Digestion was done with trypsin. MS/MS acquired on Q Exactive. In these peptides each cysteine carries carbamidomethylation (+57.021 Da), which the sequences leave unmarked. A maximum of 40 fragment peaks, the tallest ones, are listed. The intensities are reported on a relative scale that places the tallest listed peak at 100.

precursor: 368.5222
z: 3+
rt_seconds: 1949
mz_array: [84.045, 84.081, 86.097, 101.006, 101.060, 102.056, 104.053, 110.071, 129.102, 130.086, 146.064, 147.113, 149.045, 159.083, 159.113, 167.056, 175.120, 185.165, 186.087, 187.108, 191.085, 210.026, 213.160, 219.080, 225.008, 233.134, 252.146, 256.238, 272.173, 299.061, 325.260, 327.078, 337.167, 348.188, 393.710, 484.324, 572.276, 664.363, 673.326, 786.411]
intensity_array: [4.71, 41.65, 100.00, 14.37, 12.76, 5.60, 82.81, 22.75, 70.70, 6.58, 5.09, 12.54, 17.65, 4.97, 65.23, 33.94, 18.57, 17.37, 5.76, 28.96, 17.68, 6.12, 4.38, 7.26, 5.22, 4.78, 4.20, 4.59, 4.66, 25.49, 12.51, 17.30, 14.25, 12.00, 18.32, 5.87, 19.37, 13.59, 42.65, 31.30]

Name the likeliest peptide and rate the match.
MSVLTSHSGGK
Probability correct: 99%

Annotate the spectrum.
K-NH3 immonium (84.081), L/I immonium (86.097), M immonium (104.053), H immonium (110.071), y1-H2O (129.102), y1-NH3 (130.086), y1 (147.113), internal VL-CO (185.165), y2-NH3 (187.108), a2 (191.085), internal VL (213.160), b2 (219.080), y7++ (337.167), y4 (348.188), y8++ (393.710), y6 (572.276), y7 (673.326), y8 (786.411)

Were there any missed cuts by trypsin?
No.

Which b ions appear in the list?
b2.

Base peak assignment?
mz=86.097; ion=L/I immonium; description=the immonium ion of leucine or isoleucine